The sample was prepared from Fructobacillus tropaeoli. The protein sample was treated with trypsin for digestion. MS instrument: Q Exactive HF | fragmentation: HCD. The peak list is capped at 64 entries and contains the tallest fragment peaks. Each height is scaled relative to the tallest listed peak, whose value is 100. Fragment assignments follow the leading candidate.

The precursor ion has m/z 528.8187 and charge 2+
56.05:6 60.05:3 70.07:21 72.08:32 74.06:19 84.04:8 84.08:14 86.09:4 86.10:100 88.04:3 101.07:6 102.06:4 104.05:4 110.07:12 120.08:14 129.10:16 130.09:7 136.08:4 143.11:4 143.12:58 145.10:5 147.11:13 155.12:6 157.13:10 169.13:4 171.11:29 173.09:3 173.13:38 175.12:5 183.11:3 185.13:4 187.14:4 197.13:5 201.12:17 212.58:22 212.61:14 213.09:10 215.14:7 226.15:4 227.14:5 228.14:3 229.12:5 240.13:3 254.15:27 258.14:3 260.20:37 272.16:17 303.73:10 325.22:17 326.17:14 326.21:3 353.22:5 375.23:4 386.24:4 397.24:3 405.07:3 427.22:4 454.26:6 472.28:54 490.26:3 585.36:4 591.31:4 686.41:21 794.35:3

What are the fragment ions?
y1 +K (147.11); y2 +L (260.20); y6 (686.41); b2 +GL (171.11); b3 +T (272.16); b5 +VT (472.28); b6 +L (585.36); y1-H2O (129.10); y1-NH3 (130.09); b3-H2O (254.15); b4-H2O (353.22); b5-H2O (454.26); a2 (143.12); TV-CO internal (173.13); TV-H2O internal (183.11); LT-CO internal (187.14); LT-H2O internal (197.13); TV internal (201.12); PD internal (213.09); LT internal (215.14); DL internal (229.12); LPD internal (326.17); TLPD internal (427.22); imm. P (70.07); imm. V (72.08); imm. T (74.06); imm. K-NH3 (84.08); imm. L/I (86.10); imm. D (88.04)

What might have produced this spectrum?
#1 GLTVTLPDLK, 0.99

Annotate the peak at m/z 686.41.
At m/z 686.41: y6, corresponding to the last 6 residues (TLPDLK), charge 1+.

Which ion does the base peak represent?
The identity of the m/z 86.10 peak is imm. L/I: the immonium ion of leucine or isoleucine.